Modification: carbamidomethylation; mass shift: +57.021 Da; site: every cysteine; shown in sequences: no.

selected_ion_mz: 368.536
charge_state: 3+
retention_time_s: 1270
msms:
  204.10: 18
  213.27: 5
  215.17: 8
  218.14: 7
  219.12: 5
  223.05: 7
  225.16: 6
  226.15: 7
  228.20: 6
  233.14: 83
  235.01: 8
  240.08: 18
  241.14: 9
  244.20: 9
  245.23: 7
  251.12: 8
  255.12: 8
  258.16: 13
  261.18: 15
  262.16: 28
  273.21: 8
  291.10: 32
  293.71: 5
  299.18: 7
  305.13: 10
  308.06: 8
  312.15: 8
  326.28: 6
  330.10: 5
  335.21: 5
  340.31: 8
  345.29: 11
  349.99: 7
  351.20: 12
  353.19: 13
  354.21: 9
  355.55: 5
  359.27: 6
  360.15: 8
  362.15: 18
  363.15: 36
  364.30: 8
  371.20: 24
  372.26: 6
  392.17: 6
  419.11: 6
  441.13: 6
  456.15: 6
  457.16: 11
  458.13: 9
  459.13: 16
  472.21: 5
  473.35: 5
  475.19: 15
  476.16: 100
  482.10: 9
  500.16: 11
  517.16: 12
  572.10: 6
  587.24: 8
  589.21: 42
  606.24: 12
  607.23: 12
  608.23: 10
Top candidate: KELEQLTDK
Probability: 99%
Modifications: none | Theoretical neutral mass: 1102.5870 Da | Share of listed intensity explained: 30% | Bonds covered: 5 of 8 | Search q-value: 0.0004 | Protein's organism: Bacillus subtilis | Observed mass: 1102.586 Da
Fragment ions:
y4: 476.16
y3: 363.15
y2: 262.16
b3 or b6^2+: 371.20
b2-H2O: 240.08
b3-H2O: 353.19
b2: 258.16
b4: 500.16
y3 iso1: 364.30

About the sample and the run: Taxonomy: Bacillus subtilis subsp. subtilis NCIB 3610 = ATCC 6051 = DSM 10. Sample conditions: strain: NCIB 3610; material: pellicle biofilm cells; time: 28 h. The digesting enzyme was trypsin. Peptides were fragmented with HCD. Fragment m/z values are accurate only to about 0.5.